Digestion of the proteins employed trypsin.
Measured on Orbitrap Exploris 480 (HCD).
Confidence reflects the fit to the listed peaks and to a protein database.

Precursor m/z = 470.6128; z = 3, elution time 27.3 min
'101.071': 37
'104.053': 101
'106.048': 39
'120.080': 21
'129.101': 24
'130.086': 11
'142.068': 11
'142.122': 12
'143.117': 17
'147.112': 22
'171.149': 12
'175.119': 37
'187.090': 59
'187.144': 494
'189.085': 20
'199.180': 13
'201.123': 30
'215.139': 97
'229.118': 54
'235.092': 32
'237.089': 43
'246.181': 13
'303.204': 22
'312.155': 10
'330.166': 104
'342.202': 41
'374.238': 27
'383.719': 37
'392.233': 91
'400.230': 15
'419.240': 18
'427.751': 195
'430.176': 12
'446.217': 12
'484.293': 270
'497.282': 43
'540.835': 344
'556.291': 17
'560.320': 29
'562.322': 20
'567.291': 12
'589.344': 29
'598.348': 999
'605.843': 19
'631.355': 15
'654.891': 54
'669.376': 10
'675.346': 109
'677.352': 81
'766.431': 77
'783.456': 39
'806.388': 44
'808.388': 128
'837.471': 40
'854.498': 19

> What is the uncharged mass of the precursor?
1408.817 Da, found by subtracting 1.00728 from the m/z and multiplying the difference by 3.

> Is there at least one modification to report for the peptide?
None to report.

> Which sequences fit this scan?
TLDLIAPIGRGQR
Confidence: 0.99
Alternatives: none close

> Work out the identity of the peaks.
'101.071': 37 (immonium Q)
'104.053': 101 (unknown)
'106.048': 39 (unknown)
'120.080': 21 (unknown)
'129.101': 24 (unknown)
'130.086': 11 (unknown)
'142.068': 11 (unknown)
'142.122': 12 (unknown)
'143.117': 17 (unknown)
'147.112': 22 (unknown)
'171.149': 12 (unknown)
'175.119': 37 (y1)
'187.090': 59 (unknown)
'187.144': 494 (a2)
'189.085': 20 (unknown)
'199.180': 13 (unknown)
'201.123': 30 (internal LD-CO)
'215.139': 97 (b2)
'229.118': 54 (internal LD)
'235.092': 32 (unknown)
'237.089': 43 (unknown)
'246.181': 13 (unknown)
'303.204': 22 (unknown)
'312.155': 10 (b3-H2O)
'330.166': 104 (b3)
'342.202': 41 (internal LDL)
'374.238': 27 (unknown)
'383.719': 37 (y7-NH3++)
'392.233': 91 (y7++)
'400.230': 15 (unknown)
'419.240': 18 (y8-NH3++)
'427.751': 195 (y8++)
'430.176': 12 (unknown)
'446.217': 12 (unknown)
'484.293': 270 (y9++)
'497.282': 43 (unknown)
'540.835': 344 (y10++)
'556.291': 17 (y5-NH3)
'560.320': 29 (unknown)
'562.322': 20 (unknown)
'567.291': 12 (unknown)
'589.344': 29 (y11-H2O++)
'598.348': 999 (y11++)
'605.843': 19 (unknown)
'631.355': 15 (unknown)
'654.891': 54 (y12++)
'669.376': 10 (y6-NH3)
'675.346': 109 (unknown)
'677.352': 81 (unknown)
'766.431': 77 (y7-NH3)
'783.456': 39 (y7)
'806.388': 44 (unknown)
'808.388': 128 (unknown)
'837.471': 40 (y8-NH3)
'854.498': 19 (y8)
Probably mixed in: MMDWAGVK/2 at m/z 469.22, with 147.112: y1; 246.181: y2; 303.204: y3; 374.238: y4; 560.320: y5; 675.346: y6; 806.388: y7